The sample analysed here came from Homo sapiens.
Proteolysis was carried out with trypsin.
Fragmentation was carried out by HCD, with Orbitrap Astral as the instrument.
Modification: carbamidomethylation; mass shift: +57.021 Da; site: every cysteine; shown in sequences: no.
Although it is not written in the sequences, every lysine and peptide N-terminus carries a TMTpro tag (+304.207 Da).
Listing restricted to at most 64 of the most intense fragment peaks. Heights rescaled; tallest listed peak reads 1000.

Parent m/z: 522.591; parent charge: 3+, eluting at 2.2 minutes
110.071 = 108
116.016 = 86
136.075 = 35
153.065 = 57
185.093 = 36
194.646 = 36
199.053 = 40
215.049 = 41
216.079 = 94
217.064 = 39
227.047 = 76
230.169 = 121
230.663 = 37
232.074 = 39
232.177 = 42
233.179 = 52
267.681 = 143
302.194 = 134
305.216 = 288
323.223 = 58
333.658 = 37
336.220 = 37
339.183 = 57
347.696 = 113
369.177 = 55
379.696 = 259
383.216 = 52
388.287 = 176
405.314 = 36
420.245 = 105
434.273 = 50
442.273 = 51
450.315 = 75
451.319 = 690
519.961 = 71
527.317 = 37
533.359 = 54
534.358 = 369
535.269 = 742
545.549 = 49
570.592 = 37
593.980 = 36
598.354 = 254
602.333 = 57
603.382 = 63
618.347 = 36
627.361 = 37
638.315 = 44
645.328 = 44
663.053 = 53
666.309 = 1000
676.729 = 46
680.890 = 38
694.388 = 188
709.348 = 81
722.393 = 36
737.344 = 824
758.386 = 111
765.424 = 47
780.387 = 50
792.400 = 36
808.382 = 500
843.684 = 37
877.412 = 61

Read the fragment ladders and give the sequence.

Precursor record: m/z 522.591 | charge 3+ | neutral mass 1564.751 Da.

y ladder (C-terminus first), start = water + proton (19.018):
y1 451.319: +432.301 = K(+304.21)
y2 598.354: +147.035 = M(+15.99)
y3 758.386: +160.032 = C(+57.02)
From the final y ion to the full peptide (MH+): 807.37 = a stretch that the mass alone does not identify

From the N-terminus, the b series, with one proton (1.007) as its origin:
b1 420.245: +419.238 = D with the terminal +304.21
b2 535.269: +115.024 = D
b3 666.309: +131.040 = M
b4 737.344: +71.035 = A
b5 808.382: +71.038 = A
From the final b ion to the whole peptide (MH+ minus water): 739.37 = a stretch that the mass alone does not identify

The assignment is DDMAACM[Oxidation]K, and calculation gives its mass as 1564.754 Da.

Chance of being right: 0.99
Matched peaks: 666.309 b3 | 737.344 b4 | 535.269 b2 | 451.319 y1 | 808.382 b5 | 534.358 y2-CH4SO | 305.216 tag ion | 379.696 y3++ | 598.354 y2 | 694.388 y3-CH4SO | 347.696 y3-CH4SO++ | 758.386 y3 | 420.245 b1 | 709.348 a4 | 780.387 a5 | 765.424 y4-CH4SO | 638.315 a3 | 232.074 int(AC)